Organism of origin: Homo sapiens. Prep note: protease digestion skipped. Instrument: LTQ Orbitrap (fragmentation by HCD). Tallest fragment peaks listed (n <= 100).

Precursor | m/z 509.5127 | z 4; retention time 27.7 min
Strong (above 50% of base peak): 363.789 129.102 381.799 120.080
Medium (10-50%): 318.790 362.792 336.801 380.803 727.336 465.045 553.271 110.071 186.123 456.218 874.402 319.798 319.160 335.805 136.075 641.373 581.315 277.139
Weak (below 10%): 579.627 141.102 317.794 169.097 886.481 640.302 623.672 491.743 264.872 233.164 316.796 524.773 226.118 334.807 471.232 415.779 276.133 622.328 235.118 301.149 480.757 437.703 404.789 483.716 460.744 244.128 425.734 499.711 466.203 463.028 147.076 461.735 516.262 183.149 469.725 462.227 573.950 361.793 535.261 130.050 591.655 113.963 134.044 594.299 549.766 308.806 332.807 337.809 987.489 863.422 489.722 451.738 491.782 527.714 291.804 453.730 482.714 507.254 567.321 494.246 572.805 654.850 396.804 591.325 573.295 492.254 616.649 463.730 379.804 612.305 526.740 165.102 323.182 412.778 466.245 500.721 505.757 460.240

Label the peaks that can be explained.
134.04: y1 +D, 319.16: y3 +GK, 456.22: y4 +H, 553.27: y5 +P, 277.14: y5²⁺, 640.30: y6 +S, 727.34: y7 +S, 874.40: y8 +F, 437.70: y8²⁺, 987.49: y9 +L, 494.25: y9²⁺, 507.25: y13³⁺, 186.12: b2 +GK, 301.15: b3 +D, 460.74: b8²⁺, 524.77: b9²⁺ +Q, 581.32: b10²⁺ +L, 654.85: b11²⁺ +F, 244.13: y2-H2O, 535.26: y5-H2O, 549.77: y10-NH3²⁺, 169.10: b2-NH3, 451.74: b8-H2O²⁺, 516.26: b9-NH3²⁺, 572.81: b10-NH3²⁺, 323.18: int. HGK, 110.07: immonium H, 120.08: immonium F

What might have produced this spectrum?
GKDKSKEFQLFSSPHGKD [very strong, 99%]

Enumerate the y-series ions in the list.
y1, y3, y4, y5, y6, y7, y8, y9 and y13.